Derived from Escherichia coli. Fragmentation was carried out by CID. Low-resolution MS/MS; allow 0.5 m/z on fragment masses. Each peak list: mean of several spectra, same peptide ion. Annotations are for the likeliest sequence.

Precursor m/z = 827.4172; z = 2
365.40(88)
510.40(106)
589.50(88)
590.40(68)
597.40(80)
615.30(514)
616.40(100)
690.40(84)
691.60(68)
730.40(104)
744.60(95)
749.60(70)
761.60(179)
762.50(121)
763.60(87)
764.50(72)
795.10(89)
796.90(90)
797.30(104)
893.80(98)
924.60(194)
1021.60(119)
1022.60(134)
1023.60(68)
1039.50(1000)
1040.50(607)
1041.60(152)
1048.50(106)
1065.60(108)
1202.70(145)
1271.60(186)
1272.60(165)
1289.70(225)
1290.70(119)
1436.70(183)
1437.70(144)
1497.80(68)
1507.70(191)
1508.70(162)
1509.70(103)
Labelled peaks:
| m/z | ion |
|---|---|
| 365.40 | y3 |
| 589.50 | b5 |
| 597.40 | y5-H2O |
| 615.30 | y5 |
| 616.40 | y5 iso1 |
| 690.40 | b6 |
| 730.40 | y6 |
| 744.60 | b7-NH3 |
| 749.60 | y13(2+) |
| 761.60 | b7 |
| 924.60 | b8 |
| 1021.60 | b9-H2O |
| 1022.60 | b9-NH3 |
| 1023.60 | b9-NH3 iso1 |
| 1039.50 | b9 |
| 1040.50 | b9 iso1 |
| 1048.50 | y9-NH3 |
| 1065.60 | y9 |
| 1202.70 | b10 |
| 1271.60 | b11-H2O |
| 1272.60 | b11-H2O iso1 |
| 1289.70 | b11 |
| 1290.70 | b11 iso1 |
| 1436.70 | b12 |
| 1437.70 | b12 iso1 |
| 1497.80 | y13 |
| 1507.70 | b13 |
| 1508.70 | b13 iso1 |
Match: RFATITAYDYSFAK
Assignment confidence: confident
Modifications: none
Calculated monoisotopic mass: 1652.8199 Da
Protein: 3-methyl-2-oxobutanoate hydroxymethyltransferase (panB, P31057)
Position in protein: 18-31
Protein's organism: Escherichia coli
Residues whose order the peaks leave open: F2-I5